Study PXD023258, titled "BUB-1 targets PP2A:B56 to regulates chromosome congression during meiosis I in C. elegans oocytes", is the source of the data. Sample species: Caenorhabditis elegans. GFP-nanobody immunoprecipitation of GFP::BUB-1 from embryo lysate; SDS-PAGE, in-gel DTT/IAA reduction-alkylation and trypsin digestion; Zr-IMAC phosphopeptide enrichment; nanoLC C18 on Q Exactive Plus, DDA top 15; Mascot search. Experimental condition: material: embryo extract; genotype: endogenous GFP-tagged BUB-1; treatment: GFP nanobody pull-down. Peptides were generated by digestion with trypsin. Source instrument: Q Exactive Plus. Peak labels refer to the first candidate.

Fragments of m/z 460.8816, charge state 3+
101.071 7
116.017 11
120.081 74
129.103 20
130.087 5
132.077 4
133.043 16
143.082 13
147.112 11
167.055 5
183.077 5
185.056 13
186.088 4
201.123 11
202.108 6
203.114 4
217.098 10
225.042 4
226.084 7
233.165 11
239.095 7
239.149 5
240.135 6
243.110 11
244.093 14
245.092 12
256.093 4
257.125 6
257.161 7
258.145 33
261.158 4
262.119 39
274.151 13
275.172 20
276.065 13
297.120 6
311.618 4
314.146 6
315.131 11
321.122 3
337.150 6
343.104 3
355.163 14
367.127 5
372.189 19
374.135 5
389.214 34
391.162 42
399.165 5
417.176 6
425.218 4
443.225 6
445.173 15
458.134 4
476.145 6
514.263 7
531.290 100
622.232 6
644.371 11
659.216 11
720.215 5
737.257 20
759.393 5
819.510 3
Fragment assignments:
531.290,y5
120.081,imm. F
391.162,b3
262.119,b2
389.214,y3
258.145,y2-NH3
737.257,b6
275.172,y2
129.103,y1-H2O
372.189,y3-NH3
133.043,imm. C(cam)
445.173,b4-NH3
244.093,internal NE
276.065,internal C(cam)D
143.082,internal AA
245.092,b2-NH3
644.371,y6
147.112,y1
315.131,internal NEA
243.110,internal NQ
257.161,y2-H2O
226.084,internal NE-H2O
514.263,y5-NH3
101.071,imm. Q
297.120,internal NEA-H2O
314.146,internal ANQ
622.232,b5
476.145,internal EAC(cam)D
257.125,internal AAN
443.225,y4-NH3
759.393,y7
374.135,b3-NH3
130.087,y1-NH3
186.088,internal AN
ID: FNEAC(cam)DLAANQK (0.99)
Bond coverage: 8 of 11 | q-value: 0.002 | Protein match: Mitotic checkpoint serine/threonine-protein kinase bub-1 (bub-1, Q21776) | Protein's organism: Caenorhabditis elegans | Stretches of unproven order: F1-N2, A4-C5